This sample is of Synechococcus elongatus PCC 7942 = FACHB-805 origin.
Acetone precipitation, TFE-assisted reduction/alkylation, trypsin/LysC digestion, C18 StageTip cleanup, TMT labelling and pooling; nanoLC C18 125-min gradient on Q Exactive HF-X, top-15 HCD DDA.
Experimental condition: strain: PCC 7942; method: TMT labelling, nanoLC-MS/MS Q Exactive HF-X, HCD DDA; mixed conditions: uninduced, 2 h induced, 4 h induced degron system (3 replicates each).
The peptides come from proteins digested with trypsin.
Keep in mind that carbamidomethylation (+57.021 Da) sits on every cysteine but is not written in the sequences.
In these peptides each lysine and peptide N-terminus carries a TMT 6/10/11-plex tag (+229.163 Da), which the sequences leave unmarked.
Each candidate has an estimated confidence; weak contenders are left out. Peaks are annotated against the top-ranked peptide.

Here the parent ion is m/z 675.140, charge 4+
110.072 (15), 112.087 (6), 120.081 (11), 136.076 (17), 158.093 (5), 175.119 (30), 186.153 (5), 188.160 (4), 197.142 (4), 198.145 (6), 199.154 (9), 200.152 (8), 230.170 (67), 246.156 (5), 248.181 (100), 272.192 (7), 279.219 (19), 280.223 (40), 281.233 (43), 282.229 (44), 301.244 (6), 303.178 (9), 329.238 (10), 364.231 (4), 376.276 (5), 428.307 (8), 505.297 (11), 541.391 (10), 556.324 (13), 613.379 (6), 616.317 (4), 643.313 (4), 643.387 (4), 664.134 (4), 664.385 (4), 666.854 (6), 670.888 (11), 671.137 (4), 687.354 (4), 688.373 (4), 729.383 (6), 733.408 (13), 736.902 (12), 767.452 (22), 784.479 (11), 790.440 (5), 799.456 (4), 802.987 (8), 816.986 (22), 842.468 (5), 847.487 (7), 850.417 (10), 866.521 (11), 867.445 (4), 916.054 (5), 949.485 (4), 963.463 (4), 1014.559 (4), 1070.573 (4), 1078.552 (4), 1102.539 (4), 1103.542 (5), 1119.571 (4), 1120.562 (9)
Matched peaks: 175.119 = y1, 867.445 = y7, 688.373 = y12^2+, 736.902 = y13^2+, 1014.559 = y19^2+, 790.440 = y22^3+, 329.238 = b1, 428.307 = b2, 541.391 = b3, 784.479 = b6, 613.379 = b10^2+, 767.452 = b13^2+, 816.986 = b14^2+, 866.521 = b15^2+, 916.054 = b16^2+, 158.093 = y1-17, 616.317 = y5-17, 687.354 = y6-17, 850.417 = y7-17, 949.485 = y8-17, 1070.573 = y20-17^2+, 301.244 = a1, 670.888 = prec-17^4+, 112.087 = imm. R-17, 136.076 = imm. Y, 230.170 = whole tag, 671.137 = prec-17^4+ isotope
Interpretation: VVLEGGLTARPPNVVVYATSNRR
Assignment confidence: 0.99
Chemical formula: C116[13C]4H202N35[15N]O34
Calculated mass: 2696.5289 Da
Precursor neutral mass: 2696.531 Da
Order not fixed by the main ion series: L7-R10, P12-N13, Y17-R22